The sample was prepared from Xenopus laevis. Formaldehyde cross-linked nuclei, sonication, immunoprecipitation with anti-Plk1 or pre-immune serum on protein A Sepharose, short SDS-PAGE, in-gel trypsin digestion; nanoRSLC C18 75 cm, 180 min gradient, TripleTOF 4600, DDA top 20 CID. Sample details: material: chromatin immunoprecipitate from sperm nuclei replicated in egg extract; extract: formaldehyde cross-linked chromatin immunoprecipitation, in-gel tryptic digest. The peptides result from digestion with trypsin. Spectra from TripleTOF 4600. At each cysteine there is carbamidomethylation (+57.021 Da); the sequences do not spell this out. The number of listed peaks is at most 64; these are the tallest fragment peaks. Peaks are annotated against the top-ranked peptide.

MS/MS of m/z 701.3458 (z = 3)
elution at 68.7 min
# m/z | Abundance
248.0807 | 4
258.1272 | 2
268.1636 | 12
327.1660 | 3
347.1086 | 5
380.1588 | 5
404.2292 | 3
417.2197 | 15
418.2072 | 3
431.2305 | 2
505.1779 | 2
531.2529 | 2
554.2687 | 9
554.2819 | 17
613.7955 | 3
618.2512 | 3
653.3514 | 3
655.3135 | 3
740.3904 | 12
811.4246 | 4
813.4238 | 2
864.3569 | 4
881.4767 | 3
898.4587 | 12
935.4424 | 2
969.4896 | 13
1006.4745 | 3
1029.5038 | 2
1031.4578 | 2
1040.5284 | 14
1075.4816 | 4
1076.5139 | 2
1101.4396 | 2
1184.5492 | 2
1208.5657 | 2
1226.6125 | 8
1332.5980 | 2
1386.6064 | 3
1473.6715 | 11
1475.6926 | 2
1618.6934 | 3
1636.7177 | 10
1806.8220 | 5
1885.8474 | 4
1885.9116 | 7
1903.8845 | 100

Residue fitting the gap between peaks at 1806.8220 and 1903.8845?
The residue matching the gap of 97.0625 is proline (P), residue mass 97.0528.

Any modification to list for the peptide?
No modifications to list.

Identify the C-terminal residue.
R = arginine.

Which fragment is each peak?
417.2197 y4
431.2305 internal-PGLY
554.2819 y5
613.7955 y13(2+)
653.3514 y6
740.3904 y7
811.4246 y8
898.4587 y9
969.4896 y10
1040.5284 y11
1208.5657 y13-H2O
1386.6064 y14
1473.6715 y15
1618.6934 y16-H2O
1636.7177 y16
1806.8220 y18
1885.8474 y19-H2O
1903.8845 y19

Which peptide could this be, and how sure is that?
#1 VVPGLYSCGEAASASVHGANR: very strong, 99%

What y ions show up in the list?
y4, y5, y6, y7, y8, y9, y10, y11, y13, y14, y15, y16, y18 and y19.

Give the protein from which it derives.
Succinate dehydrogenase [ubiquinone] flavoprotein subunit A, mitochondrial (sdha-a, Q6PA58), residues 434 to 454 (shared; other genes: 1).

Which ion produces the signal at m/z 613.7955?
At m/z 613.7955 the ion is y13(2+), which denotes the last 13 residues (GEAASASVHGANR), charge 2+.

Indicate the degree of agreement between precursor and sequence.
The error is +6.9 ppm relative to the theoretical m/z of 701.3410.